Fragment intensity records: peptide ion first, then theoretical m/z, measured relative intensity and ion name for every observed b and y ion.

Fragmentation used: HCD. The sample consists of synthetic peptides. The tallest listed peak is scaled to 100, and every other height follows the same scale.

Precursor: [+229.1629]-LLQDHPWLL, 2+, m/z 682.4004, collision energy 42
1. 245.186|2 y2
2. 343.254|16 b1
3. 418.745|36 b5^2+
4. 456.338|15 b2
5. 467.271|7 b6^2+
6. 528.318|2 y4
7. 560.311|2 b7^2+
8. 584.397|15 b3
9. 616.853|1 b8^2+
10. 699.424|100 b4
11. 836.483|27 b5

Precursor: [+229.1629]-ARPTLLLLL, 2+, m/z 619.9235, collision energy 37
1. 132.102|4 y1
2. 245.186|16 y2
3. 328.208|1 b4^2+
4. 384.750|10 b5^2+
5. 441.292|61 b6^2+
6. 457.308|3 b2
7. 497.834|100 b7^2+
8. 554.376|46 b8^2+
9. 655.409|1 b4
10. 768.493|6 b5
11. 881.577|24 b6
12. 994.661|28 b7
13. 1107.745|3 b8

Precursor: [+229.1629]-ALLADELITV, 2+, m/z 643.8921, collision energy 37
1. 118.086|4 y1
2. 219.134|35 y2
3. 301.207|6 b1
4. 414.291|12 b2
5. 527.375|20 b3
6. 598.413|17 b4
7. 713.440|43 b5
8. 842.482|100 b6
9. 955.566|40 b7
10. 1068.650|3 b8

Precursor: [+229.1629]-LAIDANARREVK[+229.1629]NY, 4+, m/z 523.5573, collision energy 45
1. 182.081|7 y1
2. 296.124|3 y2
3. 343.254|53 b1
4. 404.245|3 b9^3+
5. 414.291|100 b2
6. 422.249|2 y8^3+
7. 447.260|1 b10^3+
8. 483.942|25 y10^3+
9. 519.301|2 y6^2+
10. 527.375|22 b3
11. 527.814|2 b8^2+
12. 583.658|4 y13^3+
13. 597.351|2 y7^2+
14. 599.368|1 b12^3+
15. 632.870|1 y8^2+
16. 642.402|54 b4
17. 653.382|9 y3
18. 689.891|1 y9^2+
19. 713.440|4 b5
20. 719.920|3 b11^2+
21. 725.410|3 y10^2+
22. 752.450|4 y4
23. 782.923|2 y11^2+
24. 827.482|2 b6
25. 839.465|2 y12^2+
26. 874.984|2 y13^2+
27. 881.493|4 y5

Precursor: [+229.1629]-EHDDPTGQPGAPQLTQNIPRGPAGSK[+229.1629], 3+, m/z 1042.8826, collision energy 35
1. 359.213|17 b1
2. 363.666|2 b4^2+
3. 376.276|6 y1
4. 463.308|2 y2
5. 496.272|12 b2
6. 499.801|7 y8^2+
7. 520.329|3 y3
8. 555.257|6 b8^2+
9. 556.343|3 y9^2+
10. 611.299|39 b3
11. 613.364|2 y10^2+
12. 632.294|3 b10^2+
13. 667.812|2 b11^2+
14. 677.394|2 y11^2+
15. 688.419|5 y5
16. 726.326|100 b4
17. 727.917|6 y12^2+
18. 745.441|9 y6
19. 780.368|2 b13^2+
20. 784.460|3 y13^2+
21. 823.378|2 b5
22. 897.015|43 y15^2+
23. 924.426|4 b6
24. 932.534|6 y16^2+
25. 961.044|5 y17^2+
26. 998.594|16 y8
27. 1009.571|73 y18^2+
28. 1073.600|2 y19^2+
29. 1102.111|6 y20^2+
30. 1109.506|35 b8
31. 1111.678|3 y9
32. 1152.635|4 y21^2+
33. 1191.604|2 b20^2+
34. 1201.161|60 y22^2+
35. 1225.721|4 y10
36. 1258.675|12 y23^2+
37. 1263.580|3 b10
38. 1316.188|5 y24^2+
39. 1334.617|13 b11
40. 1353.780|4 y11
41. 1384.718|3 y25^2+
42. 1454.828|7 y12
43. 1567.912|2 y13
44. 1793.023|9 y15
45. 1864.060|2 y16

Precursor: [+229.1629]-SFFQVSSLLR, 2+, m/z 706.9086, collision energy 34
1. 175.119|100 y1
2. 288.203|7 y2
3. 317.202|40 b1
4. 401.287|5 y3
5. 464.271|28 b2
6. 488.319|7 y4
7. 575.351|15 y5
8. 611.339|28 b3
9. 674.420|16 y6
10. 739.398|53 b4
11. 802.478|13 y7
12. 838.466|22 b5
13. 925.498|13 b6
14. 949.547|19 y8
15. 1012.530|24 b7
16. 1096.615|16 y9
17. 1125.614|17 b8
18. 1238.698|13 b9

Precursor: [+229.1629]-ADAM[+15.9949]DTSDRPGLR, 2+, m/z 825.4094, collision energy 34
1. 175.119|17 y1
2. 288.203|3 y2
3. 301.207|13 b1
4. 416.234|67 b2
5. 442.277|67 y4
6. 451.246|9 y8^2+
7. 487.271|11 b3
8. 508.760|3 y9^2+
9. 598.378|100 y5
10. 617.796|25 y11^2+
11. 634.307|3 b4
12. 738.354|8 b12^2+
13. 749.334|29 b5
14. 800.437|5 y7
15. 901.485|33 y8
16. 1016.512|3 y9
17. 1052.440|20 b8
18. 1208.542|3 b9

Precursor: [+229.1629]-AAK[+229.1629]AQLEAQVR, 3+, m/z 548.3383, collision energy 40
1. 175.119|100 y1
2. 274.187|8 y2
3. 301.207|18 b1
4. 365.255|14 b3^2+
5. 372.244|10 b2
6. 400.773|15 b4^2+
7. 402.246|5 y3
8. 464.803|59 b5^2+
9. 473.283|35 y4
10. 521.345|32 b6^2+
11. 585.866|70 b7^2+
12. 602.326|10 y5
13. 621.385|39 b8^2+
14. 636.385|6 y9^2+
15. 671.904|22 y10^2+
16. 685.414|30 b9^2+
17. 715.410|15 y6
18. 734.948|9 b10^2+
19. 843.468|8 y7
20. 914.505|17 y8
21. 1170.725|3 b7
22. 1241.762|3 b8

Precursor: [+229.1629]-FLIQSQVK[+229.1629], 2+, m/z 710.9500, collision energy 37
1. 376.276|62 y1
2. 377.239|97 b1
3. 475.344|32 y2
4. 490.323|100 b2
5. 603.407|74 b3
6. 690.435|47 y4
7. 731.465|37 b4
8. 818.493|56 y5
9. 931.577|33 y6
10. 946.556|27 b6
11. 1044.661|23 y7
12. 1045.624|19 b7

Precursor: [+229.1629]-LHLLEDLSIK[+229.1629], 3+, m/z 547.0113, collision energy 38
1. 240.660|20 b2^2+
2. 297.202|39 b3^2+
3. 343.254|17 b1
4. 353.744|17 b4^2+
5. 376.276|71 y1
6. 418.266|20 b5^2+
7. 467.276|2 y6^2+
8. 475.779|76 b6^2+
9. 480.313|100 b2
10. 489.360|42 y2
11. 532.321|2 b7^2+
12. 575.837|2 b8^2+
13. 576.392|74 y3
14. 593.397|50 b3
15. 689.476|17 y4
16. 706.481|11 b4
17. 804.503|14 y5
18. 835.524|4 b5
19. 933.545|12 y6
20. 950.551|15 b6
21. 1046.630|2 y7

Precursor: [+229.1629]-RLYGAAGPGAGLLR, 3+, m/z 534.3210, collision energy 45
1. 175.119|93 y1
2. 193.639|24 b1^2+
3. 250.181|3 b2^2+
4. 288.203|10 y2
5. 331.713|3 b3^2+
6. 342.214|16 y7^2+
7. 360.224|21 b4^2+
8. 386.271|12 b1
9. 395.742|18 b5^2+
10. 401.287|8 y3
11. 431.261|9 b6^2+
12. 458.309|27 y4
13. 459.772|34 b7^2+
14. 508.298|10 b8^2+
15. 529.346|20 y5
16. 536.809|64 b9^2+
17. 572.327|19 b10^2+
18. 586.367|100 y6
19. 600.838|18 b11^2+
20. 662.419|3 b3
21. 683.420|28 y7
22. 719.440|19 b4
23. 740.441|26 y8
24. 790.477|17 b5
25. 811.478|14 y9
26. 861.514|10 b6
27. 882.516|4 y10
28. 918.536|22 b7
29. 939.537|10 y11
30. 1072.610|4 b9
31. 1102.600|7 y12
32. 1200.669|7 b11
33. 1215.684|3 y13

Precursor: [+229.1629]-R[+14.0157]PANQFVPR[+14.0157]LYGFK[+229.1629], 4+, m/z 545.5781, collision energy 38
1. 200.647|9 b1^2+
2. 262.176|4 y2^2+
3. 341.714|12 b4^2+
4. 372.218|5 y4^2+
5. 376.276|48 y1
6. 405.743|40 b5^2+
7. 441.933|7 b9^3+
8. 479.277|57 b6^2+
9. 523.344|20 y2
10. 528.811|85 b7^2+
11. 562.345|100 y7^2+
12. 580.366|70 y3
13. 611.879|47 y8^2+
14. 685.413|73 y9^2+
15. 743.429|42 y4
16. 749.443|22 y10^2+
17. 806.464|10 y11^2+
18. 810.478|8 b5
19. 856.513|15 y5
20. 890.509|12 y13^2+
21. 902.515|8 b13^2+
22. 957.547|6 b6
23. 1056.615|9 b7

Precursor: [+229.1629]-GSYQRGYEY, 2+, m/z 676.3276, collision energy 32
1. 182.081|11 y1
2. 287.192|9 b1
3. 311.124|7 y2
4. 374.224|13 b2
5. 411.227|44 b5^2+
6. 439.738|11 b6^2+
7. 521.269|16 b7^2+
8. 537.287|27 b3
9. 585.791|100 b8^2+
10. 665.346|41 b4
11. 687.310|9 y5
12. 815.368|5 y6
13. 978.432|9 y7
14. 1041.531|2 b7
15. 1065.464|12 y8
16. 1170.574|3 b8

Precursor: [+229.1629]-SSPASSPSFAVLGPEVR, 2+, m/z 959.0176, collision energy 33
1. 175.119|31 y1
2. 274.187|52 y2
3. 317.202|57 b1
4. 403.230|4 y3
5. 404.234|100 b2
6. 500.283|12 y4
7. 501.287|4 b3
8. 557.304|29 y5
9. 572.324|25 b4
10. 586.327|1 y11^2+
11. 659.356|28 b5
12. 670.388|18 y6
13. 746.388|39 b6
14. 757.404|4 y15^2+
15. 769.457|9 y7
16. 800.920|3 y16^2+
17. 840.494|10 y8
18. 930.473|6 b8
19. 987.562|5 y9
20. 1074.594|4 y10
21. 1077.541|9 b9
22. 1148.578|17 b10
23. 1171.647|44 y11
24. 1247.647|20 b11
25. 1258.679|18 y12
26. 1345.711|15 y13
27. 1360.731|15 b12
28. 1416.748|7 y14
29. 1417.752|10 b13
30. 1513.801|41 y15
31. 1514.805|21 b14
32. 1600.833|13 y16
33. 1643.848|5 b15
34. 1742.916|4 b16